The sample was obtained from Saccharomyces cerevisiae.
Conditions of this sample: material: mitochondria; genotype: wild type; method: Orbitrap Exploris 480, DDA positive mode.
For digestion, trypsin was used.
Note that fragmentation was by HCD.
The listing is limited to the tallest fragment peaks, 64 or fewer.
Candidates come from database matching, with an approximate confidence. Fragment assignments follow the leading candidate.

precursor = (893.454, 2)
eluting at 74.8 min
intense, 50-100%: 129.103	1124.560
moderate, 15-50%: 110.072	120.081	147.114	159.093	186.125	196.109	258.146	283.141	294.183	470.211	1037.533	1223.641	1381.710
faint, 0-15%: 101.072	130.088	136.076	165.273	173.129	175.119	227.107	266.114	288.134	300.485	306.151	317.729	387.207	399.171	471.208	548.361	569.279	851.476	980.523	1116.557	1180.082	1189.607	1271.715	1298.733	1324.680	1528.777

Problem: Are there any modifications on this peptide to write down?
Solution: No modifications to list.

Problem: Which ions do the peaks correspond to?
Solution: 175.119 -> y1 | 548.361 -> y4 | 851.476 -> y7 | 980.523 -> y8 | 1037.533 -> y9 | 1124.560 -> y10 | 1223.641 -> y11 | 1324.680 -> y12 | 1381.710 -> y13 | 1528.777 -> y14 | 258.146 -> b3 | 387.207 -> b4-H2O | 120.081 -> F immonium

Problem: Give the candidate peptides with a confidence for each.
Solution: SGIFGTVSGETSDIIFR (confidence 90%)

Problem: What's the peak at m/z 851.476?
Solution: Identity of m/z 851.476: y7 - the last 7 residues (TSDIIFR), charge 1+.

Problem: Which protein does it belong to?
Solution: GTP:AMP phosphotransferase, mitochondrial (ADK2, P26364), residues 207 to 223.